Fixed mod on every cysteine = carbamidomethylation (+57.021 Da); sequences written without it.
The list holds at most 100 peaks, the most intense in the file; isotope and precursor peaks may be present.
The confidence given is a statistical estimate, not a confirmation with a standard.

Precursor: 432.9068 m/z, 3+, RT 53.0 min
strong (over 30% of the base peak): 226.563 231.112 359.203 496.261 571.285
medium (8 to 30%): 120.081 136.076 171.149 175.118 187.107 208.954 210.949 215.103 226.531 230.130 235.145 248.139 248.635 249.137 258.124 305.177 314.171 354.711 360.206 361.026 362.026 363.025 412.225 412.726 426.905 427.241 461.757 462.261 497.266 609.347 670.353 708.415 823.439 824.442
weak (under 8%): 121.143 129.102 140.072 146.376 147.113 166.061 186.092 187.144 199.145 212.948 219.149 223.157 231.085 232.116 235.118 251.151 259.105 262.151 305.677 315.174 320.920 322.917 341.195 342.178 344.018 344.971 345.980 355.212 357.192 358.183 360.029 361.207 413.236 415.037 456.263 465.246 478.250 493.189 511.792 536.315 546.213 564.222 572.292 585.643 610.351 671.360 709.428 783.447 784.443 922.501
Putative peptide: QFVVDVLHPSR, probability 0.99
Mods: none
Molecular formula: C59H93N17O16
Theoretical neutral mass: 1295.6986 Da
Error: -0.0 ppm
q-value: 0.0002
Observed mass: 1295.699 Da
Labelled peaks:
120.081 imm(F)
171.149 int. VV-CO
175.118 y1
187.107 int. VD-CO
199.145 int. VV
215.103 int. VD
223.157 int. LH-CO
235.118 int. HP
248.139 a2
248.635 y4²⁺
249.137 y4²⁺ M+1
251.151 int. LH
258.124 b2-H2O
259.105 b2-NH3
262.151 y2
305.177 y5²⁺
305.677 y5²⁺ M+1
314.171 int. VVD
315.174 int. VVD M+1
341.195 y3-H2O
342.178 y3-NH3
354.711 y6²⁺
355.212 y6²⁺ M+1
357.192 b3-H2O
359.203 y3
360.206 y3 M+1
361.207 y3 M+2
412.225 y7²⁺
412.726 y7²⁺ M+1
413.236 int. VVDV
426.905 precursor-H2O³⁺
427.241 precursor-H2O³⁺ M+1
456.263 b4-H2O
461.757 y8²⁺
462.261 y8²⁺ M+1
465.246 int. DVLH
478.250 y4-H2O
496.261 y4
497.266 y4 M+1
571.285 b5-H2O
572.292 b5-H2O M+1
609.347 y5
610.351 y5 M+1
670.353 b6-H2O
671.360 b6-H2O M+1
708.415 y6
783.447 b7-H2O
784.443 b7-H2O M+1
823.439 y7
824.442 y7 M+1
922.501 y8

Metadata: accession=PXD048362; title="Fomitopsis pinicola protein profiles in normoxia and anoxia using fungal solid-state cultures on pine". The sample was sourced from Fomitopsis pinicola. The protease here was trypsin. MS used: Orbitrap Exploris 480.